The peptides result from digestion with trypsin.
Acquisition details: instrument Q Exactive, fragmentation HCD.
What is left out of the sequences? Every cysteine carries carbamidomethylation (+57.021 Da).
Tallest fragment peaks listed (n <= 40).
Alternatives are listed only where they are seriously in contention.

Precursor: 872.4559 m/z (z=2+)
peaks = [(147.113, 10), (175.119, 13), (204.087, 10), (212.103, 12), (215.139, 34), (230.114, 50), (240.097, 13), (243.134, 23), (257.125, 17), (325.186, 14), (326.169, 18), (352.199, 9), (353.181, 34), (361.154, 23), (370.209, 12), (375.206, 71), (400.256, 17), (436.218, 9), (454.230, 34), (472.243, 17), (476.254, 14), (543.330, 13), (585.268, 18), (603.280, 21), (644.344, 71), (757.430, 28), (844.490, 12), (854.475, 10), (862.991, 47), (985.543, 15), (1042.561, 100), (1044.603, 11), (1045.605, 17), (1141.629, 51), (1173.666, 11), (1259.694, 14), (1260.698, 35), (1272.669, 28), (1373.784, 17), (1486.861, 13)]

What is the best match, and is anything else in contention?
EITQMVGLDLPATPMK
Estimated confidence: 0.99

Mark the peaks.
y10 = 1042.561, y3 = 375.206, y6 = 644.344, y11 = 1141.629, int TQ = 230.114, b4-H2O = 454.230, a2 = 215.139, y12 = 1272.669, y7 = 757.430, int TQM = 361.154, b2 = 243.134, b5 = 603.280, b3-H2O = 326.169, b5-H2O = 585.268, b4 = 472.243, y9 = 985.543, y4 = 476.254, int TQ-H2O = 212.103, y1 = 147.113
Another precursor seems to contribute: QQLLSQSLSLQLLDR, charge 2, m/z 871.50; its peaks: y1 = 175.119, b2 = 257.125, b3 = 370.209, y7 = 844.490, y9 = 1044.603, y11 = 1259.694